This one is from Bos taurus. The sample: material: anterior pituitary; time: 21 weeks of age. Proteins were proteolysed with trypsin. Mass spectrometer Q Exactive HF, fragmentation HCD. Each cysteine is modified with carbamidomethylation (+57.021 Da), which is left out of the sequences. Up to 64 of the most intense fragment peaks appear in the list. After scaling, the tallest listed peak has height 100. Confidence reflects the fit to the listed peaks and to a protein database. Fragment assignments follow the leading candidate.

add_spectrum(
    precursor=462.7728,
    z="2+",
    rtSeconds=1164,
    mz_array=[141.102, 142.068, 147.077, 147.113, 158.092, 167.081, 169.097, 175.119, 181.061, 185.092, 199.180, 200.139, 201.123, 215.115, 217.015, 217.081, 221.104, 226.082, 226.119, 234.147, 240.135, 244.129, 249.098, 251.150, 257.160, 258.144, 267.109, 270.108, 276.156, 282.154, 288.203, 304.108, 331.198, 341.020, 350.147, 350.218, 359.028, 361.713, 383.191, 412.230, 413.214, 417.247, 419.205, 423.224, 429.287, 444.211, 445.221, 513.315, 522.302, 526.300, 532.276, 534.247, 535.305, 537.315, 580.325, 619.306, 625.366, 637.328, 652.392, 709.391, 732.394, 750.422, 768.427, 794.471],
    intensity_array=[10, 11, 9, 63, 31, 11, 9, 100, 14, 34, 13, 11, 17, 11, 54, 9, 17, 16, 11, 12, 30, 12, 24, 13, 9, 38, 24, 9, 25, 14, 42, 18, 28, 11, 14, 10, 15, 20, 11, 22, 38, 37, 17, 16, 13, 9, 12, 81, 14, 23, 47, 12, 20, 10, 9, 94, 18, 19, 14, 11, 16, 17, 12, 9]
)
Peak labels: y1 +R = 175.119 | y5 = 513.315 | y5 2+ = 257.160 | b2 +(+42.01)-AA = 185.092 | b4 +AR = 412.230 | b6 +PA = 580.325 | b8 +LG = 750.422 | y1-NH3 = 158.092 | y2-NH3 = 215.115 | y6-NH3 = 652.392 | y8-NH3 = 794.471 | b2-H2O = 167.081 | b6-NH3 2+ = 282.154
Candidate: (+42.01)-AAARPALGR
ID confidence: 95%
Molecular formula: C39H69N15O11
Precursor error: +1.0 ppm
Explained intensity: 26%
Cleavages seen: 4 of 8
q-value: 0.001
Neutral mass: 923.531 Da
Further peaks fit a co-eluting peptide: EKKPGDLSDELR, 3+, precursor 462.91. Ions: b2 = 258.144 | y2 = 288.203 | y3 = 417.247 | y4 = 532.276 | y5 = 619.306 | b7 = 768.427